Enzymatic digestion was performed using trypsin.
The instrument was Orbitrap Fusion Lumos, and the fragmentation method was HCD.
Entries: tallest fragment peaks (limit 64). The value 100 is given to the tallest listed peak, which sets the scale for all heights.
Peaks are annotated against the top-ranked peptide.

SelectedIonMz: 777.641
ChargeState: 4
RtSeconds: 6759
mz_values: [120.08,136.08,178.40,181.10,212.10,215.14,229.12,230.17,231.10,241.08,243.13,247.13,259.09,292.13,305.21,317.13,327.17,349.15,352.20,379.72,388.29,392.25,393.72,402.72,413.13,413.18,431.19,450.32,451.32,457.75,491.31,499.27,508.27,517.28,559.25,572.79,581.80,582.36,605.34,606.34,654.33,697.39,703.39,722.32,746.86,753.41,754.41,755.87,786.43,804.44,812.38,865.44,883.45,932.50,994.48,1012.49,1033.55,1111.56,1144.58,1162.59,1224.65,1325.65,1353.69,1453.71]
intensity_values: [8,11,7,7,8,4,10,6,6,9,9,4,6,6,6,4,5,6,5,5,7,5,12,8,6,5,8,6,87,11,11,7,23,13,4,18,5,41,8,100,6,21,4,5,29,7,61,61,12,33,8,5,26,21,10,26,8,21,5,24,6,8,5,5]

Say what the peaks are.
immonium Y (136.08); IE-28 internal (215.14); VE internal (229.12); TE internal (231.10); EE-18 internal (241.08); IE internal (243.13); EE internal (259.09); YQ internal (292.13); intact tag (305.21); QGM internal (317.13); PTQ internal (327.17); YQG internal (349.15); b1 (392.25); GMIE internal (431.19); y1 (451.32); b2 (491.31); y2 (582.36); b3 (606.34); y3 (697.39); b4 (703.39); y4 (754.41); b5-18 (786.43); b5 (804.44); y5-18 (865.44); y5 (883.45); b6 (932.50); y6-18 (994.48); y6 (1012.49); b7 (1033.55); y7 (1111.56); b8-18 (1144.58); b8 (1162.59); y8 (1224.65); b9 (1325.65); y9 (1353.69); b10 (1453.71)

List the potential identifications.
(tmtpro)-SVDPTQTEYQGMIEIVEEGDMK(tmtpro)
Probability: 0.99
Lower-ranked matches: -

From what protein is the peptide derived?
Cold shock domain-containing protein E1 (CSDE1, O75534), residues 607 to 628.